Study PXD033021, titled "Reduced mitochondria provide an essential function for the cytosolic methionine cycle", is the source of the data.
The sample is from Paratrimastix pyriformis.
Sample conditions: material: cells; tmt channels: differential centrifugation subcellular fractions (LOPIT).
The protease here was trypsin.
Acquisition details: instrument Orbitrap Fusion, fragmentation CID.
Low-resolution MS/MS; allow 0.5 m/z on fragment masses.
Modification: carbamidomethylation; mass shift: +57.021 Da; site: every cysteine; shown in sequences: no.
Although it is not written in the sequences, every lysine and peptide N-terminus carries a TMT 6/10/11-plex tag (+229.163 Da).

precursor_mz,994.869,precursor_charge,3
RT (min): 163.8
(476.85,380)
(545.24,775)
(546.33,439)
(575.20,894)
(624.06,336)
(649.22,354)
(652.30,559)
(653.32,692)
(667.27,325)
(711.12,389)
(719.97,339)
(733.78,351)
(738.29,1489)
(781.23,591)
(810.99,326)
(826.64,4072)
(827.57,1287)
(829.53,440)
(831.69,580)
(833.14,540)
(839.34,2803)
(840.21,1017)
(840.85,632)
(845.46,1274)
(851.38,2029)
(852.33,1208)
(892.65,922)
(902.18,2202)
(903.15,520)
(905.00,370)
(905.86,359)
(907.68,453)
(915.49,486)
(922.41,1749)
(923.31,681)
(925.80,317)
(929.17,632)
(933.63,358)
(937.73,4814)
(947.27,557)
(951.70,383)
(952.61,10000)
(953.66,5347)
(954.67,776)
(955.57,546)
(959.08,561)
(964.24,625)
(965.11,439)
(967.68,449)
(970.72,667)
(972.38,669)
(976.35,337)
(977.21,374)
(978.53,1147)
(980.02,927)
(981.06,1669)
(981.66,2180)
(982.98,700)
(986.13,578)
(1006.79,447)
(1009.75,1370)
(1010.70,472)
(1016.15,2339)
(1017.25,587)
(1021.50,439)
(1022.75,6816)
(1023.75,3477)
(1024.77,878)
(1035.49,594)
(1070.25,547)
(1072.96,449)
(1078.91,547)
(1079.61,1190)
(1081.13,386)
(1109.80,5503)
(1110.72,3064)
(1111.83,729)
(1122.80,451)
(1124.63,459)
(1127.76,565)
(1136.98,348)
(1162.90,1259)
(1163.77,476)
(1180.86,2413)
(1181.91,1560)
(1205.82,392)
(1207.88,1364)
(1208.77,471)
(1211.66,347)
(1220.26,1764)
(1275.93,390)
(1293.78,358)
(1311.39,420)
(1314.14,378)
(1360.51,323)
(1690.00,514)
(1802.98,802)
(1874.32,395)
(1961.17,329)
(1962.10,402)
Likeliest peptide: IYM[+15.9949]SVLPSAGM[+15.9949]DYLASPVPALSLGLR, probability 99%
Formula: C132[13C]4H221N30[15N]O39S2
Share of listed intensity explained: 56%
Backbone bonds with an ion: 10 of 25
Precursor neutral mass: 2981.585 Da
Residues whose order the peaks leave open: I1-L6, S8-A9, G10-Y13, A20-R26
Matched peaks:
m/z 826.64: y8
m/z 925.80: y9 +V
m/z 1022.75: y10 +P
m/z 1109.80: y11 +S
m/z 1180.86: y12 +A
m/z 967.68: y19^2
m/z 1016.15: y20^2 +P
m/z 952.61: b6
m/z 1207.88: b9 +PSA
m/z 1690.00: b13
m/z 845.46: b13^2
m/z 1802.98: b14 +L
m/z 902.18: b14^2
m/z 937.73: b15^2 +A
m/z 1961.17: b16 +S
m/z 981.06: b16^2
m/z 1127.76: b19^2 +PVP
m/z 907.68: y9-H2O
m/z 1275.93: y13-H2O
m/z 1162.90: y12-H2O or b20^2
m/z 827.57: y8 13C
m/z 953.66: b6 13C
m/z 1023.75: y10 13C
m/z 1110.72: y11 13C
m/z 1181.91: y12 13C
m/z 1208.77: b9 13C
m/z 1962.10: b16 13C